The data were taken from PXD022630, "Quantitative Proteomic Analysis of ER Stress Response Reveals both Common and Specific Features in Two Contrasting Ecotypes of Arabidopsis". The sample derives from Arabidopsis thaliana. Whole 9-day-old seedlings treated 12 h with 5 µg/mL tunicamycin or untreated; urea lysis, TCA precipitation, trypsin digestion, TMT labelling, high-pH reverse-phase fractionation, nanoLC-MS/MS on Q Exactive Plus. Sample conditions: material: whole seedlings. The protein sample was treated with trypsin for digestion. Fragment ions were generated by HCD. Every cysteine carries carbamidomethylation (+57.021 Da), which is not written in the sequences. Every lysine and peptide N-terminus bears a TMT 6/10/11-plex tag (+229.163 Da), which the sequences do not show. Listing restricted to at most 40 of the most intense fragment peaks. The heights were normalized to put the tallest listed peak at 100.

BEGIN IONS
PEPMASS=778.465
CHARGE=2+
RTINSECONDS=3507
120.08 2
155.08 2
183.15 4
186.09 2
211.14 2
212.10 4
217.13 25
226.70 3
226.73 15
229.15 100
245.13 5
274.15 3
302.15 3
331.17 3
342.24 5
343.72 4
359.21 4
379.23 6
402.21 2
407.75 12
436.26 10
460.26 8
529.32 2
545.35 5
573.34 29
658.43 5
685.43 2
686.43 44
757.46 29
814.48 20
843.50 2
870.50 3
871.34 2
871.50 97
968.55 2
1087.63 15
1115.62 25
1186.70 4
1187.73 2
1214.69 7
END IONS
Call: ETLIAGGPFVLPL
Certainty: confident
Modified residues: only the fixed ones | Chemical formula: C72[13C]4H123N14[15N]O19 | Monoisotopic mass: 1554.9224 Da | Precursor neutral mass: 1554.915 Da
Fragment ions:
120.08  Imm-F
155.08  internal GP
186.09  internal AGG
211.14  y2-H2O
212.10  internal GGP
217.13  internal PF-CO
229.15  y2
245.13  internal PF
302.15  internal GPF
342.24  y3
359.21  b1
460.26  b2
545.35  a3
573.34  b3
658.43  a4
685.43  y6
686.43  b4
757.46  b5
814.48  b6
843.50  a7
870.50  y9
871.50  b7
968.55  b8
1087.63  a9
1115.62  b9
1186.70  a10
1214.69  b10